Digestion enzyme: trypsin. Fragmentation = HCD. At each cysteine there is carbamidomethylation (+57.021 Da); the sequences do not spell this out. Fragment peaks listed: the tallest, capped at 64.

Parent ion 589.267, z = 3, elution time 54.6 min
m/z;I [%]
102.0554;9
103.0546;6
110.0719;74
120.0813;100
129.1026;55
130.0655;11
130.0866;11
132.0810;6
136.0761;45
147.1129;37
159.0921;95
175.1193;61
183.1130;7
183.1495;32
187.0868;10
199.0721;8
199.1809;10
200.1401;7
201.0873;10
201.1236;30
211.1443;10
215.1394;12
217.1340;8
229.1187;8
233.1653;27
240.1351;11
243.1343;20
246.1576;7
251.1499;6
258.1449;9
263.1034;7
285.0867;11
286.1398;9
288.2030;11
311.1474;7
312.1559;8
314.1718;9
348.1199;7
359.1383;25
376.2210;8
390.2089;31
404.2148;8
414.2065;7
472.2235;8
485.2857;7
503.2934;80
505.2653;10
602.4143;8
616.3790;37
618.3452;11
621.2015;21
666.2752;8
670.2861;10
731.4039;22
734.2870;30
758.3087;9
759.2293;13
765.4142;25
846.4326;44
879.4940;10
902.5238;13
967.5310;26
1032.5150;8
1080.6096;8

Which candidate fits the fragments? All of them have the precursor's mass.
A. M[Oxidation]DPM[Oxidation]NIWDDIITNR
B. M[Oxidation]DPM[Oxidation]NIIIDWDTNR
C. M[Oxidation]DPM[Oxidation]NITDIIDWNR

A: M[Oxidation]DPM[Oxidation]NIWDDIITNR. Matching b and y ions: 9 for A, 5 for B and 4 for C.

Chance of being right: 99%
Explained peaks: 175.12 [y1], 390.21 [y3], 503.29 [y4], 616.38 [y5], 731.40 [y6], 846.43 [y7], 1032.52 [y8], 621.20 [b5], 734.29 [b6], 485.29 [y4-18], 199.07 [b2-64], 670.29 [b6-64], 359.14 [int PM[Oxidation]N], 472.22 [int PM[Oxidation]NI], 159.09 [imm. W]
Probable co-eluting peptide: QFAEENGLLFLEASAK (3+, m/z 589.64): 147.11 [y1], 376.22 [y4], 505.27 [y5], 618.35 [y6], 765.41 [y7]